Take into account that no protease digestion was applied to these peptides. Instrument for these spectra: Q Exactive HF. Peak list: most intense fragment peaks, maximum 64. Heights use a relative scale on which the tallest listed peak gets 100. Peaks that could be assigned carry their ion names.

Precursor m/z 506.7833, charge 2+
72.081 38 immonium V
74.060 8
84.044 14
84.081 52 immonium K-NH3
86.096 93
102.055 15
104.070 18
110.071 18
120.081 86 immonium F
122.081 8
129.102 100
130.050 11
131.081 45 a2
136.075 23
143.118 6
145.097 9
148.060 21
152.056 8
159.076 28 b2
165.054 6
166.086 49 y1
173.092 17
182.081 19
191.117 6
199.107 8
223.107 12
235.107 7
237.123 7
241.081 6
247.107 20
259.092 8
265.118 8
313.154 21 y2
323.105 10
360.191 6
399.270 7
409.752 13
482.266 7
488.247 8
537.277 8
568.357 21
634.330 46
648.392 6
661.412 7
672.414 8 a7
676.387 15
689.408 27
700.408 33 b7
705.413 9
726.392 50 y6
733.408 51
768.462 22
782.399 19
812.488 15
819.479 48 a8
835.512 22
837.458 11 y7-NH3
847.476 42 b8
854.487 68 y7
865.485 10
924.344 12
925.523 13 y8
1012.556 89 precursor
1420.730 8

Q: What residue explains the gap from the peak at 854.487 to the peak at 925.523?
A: The observed gap, 71.036, agrees with the residue mass of alanine (A), 71.037.

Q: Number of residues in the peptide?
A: It has 9 residues.

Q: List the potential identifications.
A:
1. SAKSRVAFF (confidence 99%)